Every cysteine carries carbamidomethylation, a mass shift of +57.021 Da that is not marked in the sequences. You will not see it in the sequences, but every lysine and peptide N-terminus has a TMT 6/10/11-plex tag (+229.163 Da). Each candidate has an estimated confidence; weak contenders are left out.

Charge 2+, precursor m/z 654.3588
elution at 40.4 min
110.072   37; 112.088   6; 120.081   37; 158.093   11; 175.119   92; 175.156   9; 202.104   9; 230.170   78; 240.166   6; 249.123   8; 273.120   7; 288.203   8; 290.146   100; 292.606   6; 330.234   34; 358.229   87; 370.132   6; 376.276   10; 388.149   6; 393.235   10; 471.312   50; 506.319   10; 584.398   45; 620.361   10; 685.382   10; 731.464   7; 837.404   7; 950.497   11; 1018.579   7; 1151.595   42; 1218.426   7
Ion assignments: 290.146 -> y2 | 175.119 -> y1 | 358.229 -> b1 | 230.170 -> cleaved tag | 471.312 -> b2 | 584.398 -> b3 | 120.081 -> F immonium | 330.234 -> a1 | 950.497 -> y8 | 158.093 -> y1-NH3 | 249.123 -> internal FT | 837.404 -> y7 | 731.464 -> b4 | 1018.579 -> b7 | 273.120 -> y2-NH3 | 388.149 -> y3-NH3 | 112.088 -> R-NH3 immonium
Ranking:
#1 QLLFTADDR, 99%
Formula: C55[13C]4H95N14[15N]O18
Theoretical neutral mass: 1306.7084 Da
Matched intensity: 77%
Bonds covered: 6 of 8
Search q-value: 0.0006
Measured neutral mass: 1306.703 Da

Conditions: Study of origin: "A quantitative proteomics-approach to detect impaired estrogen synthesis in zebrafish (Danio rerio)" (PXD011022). Organism of origin: Danio rerio. Recorded for this sample: material: liver; time: 21 days exposure. The protease used was trypsin. Note that the instrument was Q Exactive.